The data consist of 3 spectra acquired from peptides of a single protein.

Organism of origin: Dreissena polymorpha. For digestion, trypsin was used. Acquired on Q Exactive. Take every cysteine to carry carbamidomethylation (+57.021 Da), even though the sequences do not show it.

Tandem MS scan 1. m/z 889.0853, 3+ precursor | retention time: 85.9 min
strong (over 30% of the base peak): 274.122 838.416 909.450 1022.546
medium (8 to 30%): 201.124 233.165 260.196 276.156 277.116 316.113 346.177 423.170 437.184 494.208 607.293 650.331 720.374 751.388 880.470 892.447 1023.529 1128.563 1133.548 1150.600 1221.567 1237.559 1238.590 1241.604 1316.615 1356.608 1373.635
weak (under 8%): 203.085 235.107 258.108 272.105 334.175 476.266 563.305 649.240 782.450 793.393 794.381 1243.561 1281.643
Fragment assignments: 276.16 is y2 | 476.27 is y4 | 563.31 is y5 | 650.33 is y6 | 751.39 is y7 | 838.42 is y8 | 909.45 is y9 | 1022.55 is y10 | 1150.60 is y11 | 274.12 is b2 | 437.18 is b3 | 607.29 is b5 | 720.37 is b6 | 1133.55 is y11-NH3 | 1221.57 is b10-H2O | 201.12 is SL internal | 258.11 is EQ internal | 277.12 is FE internal | 334.18 is YVA internal | 423.17 is CYV internal | 494.21 is CYVA internal
Top hit: LCYVALDFEQEM(ox)QIASTSSSLEK, probability 0.99

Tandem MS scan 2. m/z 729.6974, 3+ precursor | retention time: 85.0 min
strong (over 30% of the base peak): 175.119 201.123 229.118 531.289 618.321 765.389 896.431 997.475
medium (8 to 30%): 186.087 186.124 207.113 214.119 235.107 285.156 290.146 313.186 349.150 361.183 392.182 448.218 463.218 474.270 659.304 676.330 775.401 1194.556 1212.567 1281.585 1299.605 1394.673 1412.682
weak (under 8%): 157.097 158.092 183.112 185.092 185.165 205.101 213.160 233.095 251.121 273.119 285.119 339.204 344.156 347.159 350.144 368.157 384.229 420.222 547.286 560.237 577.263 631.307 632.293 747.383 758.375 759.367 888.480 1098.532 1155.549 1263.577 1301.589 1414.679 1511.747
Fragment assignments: 175.12 is y1 | 290.15 is y2 | 361.18 is y3 | 474.27 is y4 | 531.29 is y5 | 618.32 is y6 | 765.39 is y7 | 896.43 is y8 | 997.48 is y9 | 1098.53 is y10 | 1155.55 is y11 | 1212.57 is y12 | 1299.61 is y13 | 1412.68 is y14 | 1511.75 is y15 | 229.12 is b2 | 392.18 is b3 | 463.22 is b4 | 577.26 is b5 | 676.33 is b6 | 775.40 is b7 | 888.48 is b8 | 158.09 is y1-NH3 | 273.12 is y2-NH3 | 344.16 is y3-NH3 | 747.38 is y7-H2O | 1194.56 is y12-H2O | 1281.59 is y13-H2O | 1394.67 is y14-H2O | 560.24 is b5-NH3 | 659.30 is b6-NH3 | 758.38 is b7-NH3 | 201.12 is a2 | 185.17 is VL-CO internal | 186.09 is AN internal | 186.12 is NV-CO internal | 205.10 is TM-CO internal | 207.11 is YA-CO internal | 213.16 is VL internal | 214.12 is NV internal | 233.10 is TM internal | 235.11 is YA internal | 285.16 is ANV internal | 313.19 is NVV internal | 349.15 is YAN internal | 448.22 is YANV internal
Top hit: DLYANVVLSGGTTMFSGIADR, probability 0.99

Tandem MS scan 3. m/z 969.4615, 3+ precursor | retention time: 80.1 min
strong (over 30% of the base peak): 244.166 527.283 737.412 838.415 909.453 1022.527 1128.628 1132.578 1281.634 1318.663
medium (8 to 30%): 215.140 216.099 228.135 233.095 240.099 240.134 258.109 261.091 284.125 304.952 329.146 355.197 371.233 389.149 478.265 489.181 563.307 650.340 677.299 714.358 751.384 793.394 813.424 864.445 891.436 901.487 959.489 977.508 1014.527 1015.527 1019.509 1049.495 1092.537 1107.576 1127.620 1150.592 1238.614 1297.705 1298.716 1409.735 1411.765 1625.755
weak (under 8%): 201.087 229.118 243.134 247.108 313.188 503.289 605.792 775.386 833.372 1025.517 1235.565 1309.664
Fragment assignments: 563.31 is y5 | 650.34 is y6 | 751.38 is y7 | 838.42 is y8 | 909.45 is y9 | 1022.53 is y10 | 1150.59 is y11 | 1281.63 is y12 | 371.23 is b3 | 793.39 is b6 | 864.45 is b7 | 977.51 is b8 | 1092.54 is b9 | 1625.76 is b13 | 891.44 is y9-H2O | 1132.58 is y11-H2O | 240.13 is b2-H2O | 677.30 is b5-NH3 | 775.39 is b6-H2O | 959.49 is b8-H2O | 215.14 is LE-CO internal | 229.12 is LD internal | 233.10 is EM-CO internal | 240.10 is EQ-H2O internal | 243.13 is LE internal | 258.11 is EQ internal | 261.09 is EM internal | 313.19 is QIA internal | 389.15 is QEM internal
Top hit: EKLCYVALDFEQEMQIASTSSSLEK, probability 0.99

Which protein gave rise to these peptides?
Actin (DPMN_090958, A0A9D4QYS5).

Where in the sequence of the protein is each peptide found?
EKLCYVALDFEQEMQIASTSSSLEK (215-239), LCYVALDFEQEMQIASTSSSLEK (217-239), DLYANVVLSGGTTMFSGIADR (293-313).

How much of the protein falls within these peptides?
12% (46 of 376 residues).